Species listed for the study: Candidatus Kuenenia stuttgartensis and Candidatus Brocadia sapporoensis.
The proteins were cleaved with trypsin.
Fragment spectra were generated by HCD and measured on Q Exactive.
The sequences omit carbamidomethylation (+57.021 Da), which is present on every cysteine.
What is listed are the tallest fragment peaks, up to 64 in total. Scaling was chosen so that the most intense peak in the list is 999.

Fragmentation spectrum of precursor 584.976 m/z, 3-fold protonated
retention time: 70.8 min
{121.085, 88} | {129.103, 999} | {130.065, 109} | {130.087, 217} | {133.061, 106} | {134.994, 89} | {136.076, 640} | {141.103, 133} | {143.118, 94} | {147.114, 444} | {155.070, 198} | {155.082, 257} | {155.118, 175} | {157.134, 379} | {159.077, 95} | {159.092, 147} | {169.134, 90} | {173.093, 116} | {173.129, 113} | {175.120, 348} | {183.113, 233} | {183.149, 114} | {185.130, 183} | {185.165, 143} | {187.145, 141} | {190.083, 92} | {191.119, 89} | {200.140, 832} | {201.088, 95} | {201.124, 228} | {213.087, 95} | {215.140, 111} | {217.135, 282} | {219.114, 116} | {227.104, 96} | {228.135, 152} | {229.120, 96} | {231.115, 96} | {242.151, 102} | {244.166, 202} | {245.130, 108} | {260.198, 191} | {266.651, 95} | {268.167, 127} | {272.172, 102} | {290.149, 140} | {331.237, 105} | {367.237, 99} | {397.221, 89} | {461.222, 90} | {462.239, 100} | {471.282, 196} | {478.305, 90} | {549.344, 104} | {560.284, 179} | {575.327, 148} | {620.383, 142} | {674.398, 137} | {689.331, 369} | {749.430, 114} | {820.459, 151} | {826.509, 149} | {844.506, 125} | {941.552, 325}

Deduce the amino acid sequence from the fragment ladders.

The precursor at m/z 584.976, charge 3+, has a neutral mass of 1751.906 Da.

The y series goes from the C-terminus, and its starting value is water plus a proton (19.018):
y1 147.114: +128.096 = K
y2 260.198: +113.084 = L/I
y3 331.237: +71.039 = A
y4 478.305: +147.068 = F
y5 549.344: +71.039 = A
y6 620.383: +71.039 = A
y7 749.430: +129.047 = E
y8 820.459: +71.029 = A
Intact peptide (MH+) less the final y ion: 932.45 = an unread stretch

b ladder as read from the N-terminus, with a proton (1.007) as the base:
b(n) 461.222: +460.215 = an unread stretch
b(n) 560.284: +99.062 = V
b(n) 689.331: +129.047 = E

Joining the ladders at b 689.331 and y 820.459: 244.13 = a mass that would fit F + P, or L/I + M

Partial sequence: [gap 460.215]VE[gap 244.13]AEAAFALK. L = Leu or Ile.

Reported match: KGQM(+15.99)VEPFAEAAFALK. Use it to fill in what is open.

KGQM(+15.99) accounts for the 460.215 gap (calc. 460.210).
PF accounts for the 244.13 gap (calc. 244.121).
The whole peptide comes to 1751.892 Da, against 1751.906 measured.

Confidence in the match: 0.99
What each peak is: y1 (147.114), y2 (260.198), y3 (331.237), y4 (478.305), y5 (549.344), y6 (620.383), y7 (749.430), y8 (820.459), b4 (461.222), b4++ (231.115), b5 (560.284), b6 (689.331), y1-H2O (129.103), y1-NH3 (130.087), b4-CH4SO (397.221)